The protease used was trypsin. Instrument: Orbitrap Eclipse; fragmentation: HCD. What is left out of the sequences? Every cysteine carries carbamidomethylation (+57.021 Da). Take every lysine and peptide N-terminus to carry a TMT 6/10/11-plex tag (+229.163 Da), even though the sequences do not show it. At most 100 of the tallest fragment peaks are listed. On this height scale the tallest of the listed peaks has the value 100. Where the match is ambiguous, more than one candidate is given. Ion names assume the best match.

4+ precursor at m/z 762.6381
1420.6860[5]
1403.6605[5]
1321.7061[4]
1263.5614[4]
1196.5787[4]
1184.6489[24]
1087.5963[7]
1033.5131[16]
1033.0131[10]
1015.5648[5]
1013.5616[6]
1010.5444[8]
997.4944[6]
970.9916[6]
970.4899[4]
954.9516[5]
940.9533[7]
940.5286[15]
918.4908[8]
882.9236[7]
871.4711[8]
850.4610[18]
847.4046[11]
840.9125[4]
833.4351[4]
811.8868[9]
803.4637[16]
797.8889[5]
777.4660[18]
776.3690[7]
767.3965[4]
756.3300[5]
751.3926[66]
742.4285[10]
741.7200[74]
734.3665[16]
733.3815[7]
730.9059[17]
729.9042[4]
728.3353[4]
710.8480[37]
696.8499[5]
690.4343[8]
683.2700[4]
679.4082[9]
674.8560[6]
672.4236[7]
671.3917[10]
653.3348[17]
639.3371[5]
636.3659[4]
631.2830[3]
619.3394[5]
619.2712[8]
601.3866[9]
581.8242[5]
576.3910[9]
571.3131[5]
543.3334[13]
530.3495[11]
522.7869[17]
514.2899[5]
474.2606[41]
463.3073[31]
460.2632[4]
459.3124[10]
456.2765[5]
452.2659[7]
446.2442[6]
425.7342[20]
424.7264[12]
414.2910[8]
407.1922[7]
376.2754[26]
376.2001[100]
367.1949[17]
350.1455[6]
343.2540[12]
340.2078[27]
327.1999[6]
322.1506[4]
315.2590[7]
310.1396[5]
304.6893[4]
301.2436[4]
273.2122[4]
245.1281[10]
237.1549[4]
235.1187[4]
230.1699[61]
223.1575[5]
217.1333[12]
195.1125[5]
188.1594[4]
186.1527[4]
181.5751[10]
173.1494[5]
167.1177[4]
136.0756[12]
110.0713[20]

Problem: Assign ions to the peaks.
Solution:
376.2754 → y1
463.3073 → y2
576.3910 → y3
690.4343 → y4
777.4660 → y5
940.5286 → y6
1087.5963 → y7
1184.6489 → y8
1321.7061 → y9
767.3965 → y11^2
237.1549 → b2^2
636.3659 → b3
751.3926 → b4
376.2001 → b4^2
850.4610 → b5
425.7342 → b5^2
474.2606 → b6^2
522.7869 → b7^2
571.3131 → b8^2
672.4236 → y4-18
456.2765 → b2-17
619.3394 → b3-17
733.3815 → b4-18
734.3665 → b4-17
367.1949 → b4-18^2
833.4351 → b5-17
797.8889 → b12-17^2
167.1177 → internal PP-28
195.1125 → internal PP
217.1333 → internal PF-28
235.1187 → internal HP
245.1281 → internal PF
350.1455 → internal PDH
683.2700 → internal PPM(+15.99)EPD
110.0713 → immonium H
136.0756 → immonium Y
230.1699 → tag ion

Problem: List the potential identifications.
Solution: RSYDVPPPPM(+15.99)EPDHPFYSNISK
Assignment confidence: near certain, 99%
Alternatives: nothing close

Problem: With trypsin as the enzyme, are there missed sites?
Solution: 1, namely after R1.

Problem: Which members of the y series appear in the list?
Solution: y1, y2, y3, y4, y5, y6, y7, y8, y9 and y11.

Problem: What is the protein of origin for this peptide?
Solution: Phosphoglycerate mutase 1 (Pgam1, Q9DBJ1), residues 117 to 138.